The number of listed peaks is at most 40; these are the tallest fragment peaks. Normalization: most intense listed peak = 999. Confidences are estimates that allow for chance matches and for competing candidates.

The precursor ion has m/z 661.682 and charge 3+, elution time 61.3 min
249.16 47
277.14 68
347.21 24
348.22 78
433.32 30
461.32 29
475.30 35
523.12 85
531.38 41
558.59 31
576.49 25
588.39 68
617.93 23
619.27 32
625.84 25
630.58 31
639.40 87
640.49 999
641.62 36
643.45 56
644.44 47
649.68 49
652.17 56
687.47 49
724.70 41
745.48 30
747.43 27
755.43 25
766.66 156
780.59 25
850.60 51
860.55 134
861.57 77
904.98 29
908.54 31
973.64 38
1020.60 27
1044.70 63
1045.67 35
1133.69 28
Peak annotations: y3 +GDR (347.21); y4 +K (475.30); y5 +L (588.39); y6 +V (687.47); y7 +Y (850.60); b4 (531.38); b6 +SE (747.43); b9 +EGS (1020.60); b10 +L (1133.69); b16^2+ (904.98)
Rank 1: [Carbamidomethyl]-RLGFSEEGSLYVLKGDR, 55%; or RLGFSE[Carbamidomethyl]EGSLYVLKGDR, 15%; or another sequence or form, 30%
Positional isomers that this scan does not fully resolve.
Observed mass: 1982.024 Da

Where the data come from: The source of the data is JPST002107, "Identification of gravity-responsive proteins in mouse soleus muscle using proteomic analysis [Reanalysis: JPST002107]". The sample was taken from Mus musculus. Experimental condition: strain: C57BL/6J; material: soleus muscle; treatment: hypergravity. The protease used was trypsin. Measured on LTQ Orbitrap Elite. Fragment masses are of low resolution, good to about 0.5 m/z.